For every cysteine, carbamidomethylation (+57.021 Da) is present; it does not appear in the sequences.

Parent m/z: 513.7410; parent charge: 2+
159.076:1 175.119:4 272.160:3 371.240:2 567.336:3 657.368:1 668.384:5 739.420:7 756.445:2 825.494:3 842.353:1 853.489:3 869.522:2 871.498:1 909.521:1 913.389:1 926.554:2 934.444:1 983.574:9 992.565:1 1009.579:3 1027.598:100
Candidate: IAGDTSGDYK, uncertain
Observed mass: 1025.467 Da
Annotated peaks:
| m/z | ion |
|---|---|
| 842.353 | y8 |
| 913.389 | y9 |
Probable co-eluting peptide: TGLATGRPVR/2 at m/z 514.30, with b2 159.076, y1 175.119, b3 272.160, y3 371.240, b7 657.368, y7 756.445, b9 853.489, y9 926.554

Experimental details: Recorded for this sample: organism: Cuerna striata; material: spermatostyles (pooled from several males); extract: SDS-PAGE gel slice, in-gel tryptic digest; fraction: gel slice 4. Peptides were generated by digestion with trypsin. Data were collected on Orbitrap Fusion Lumos.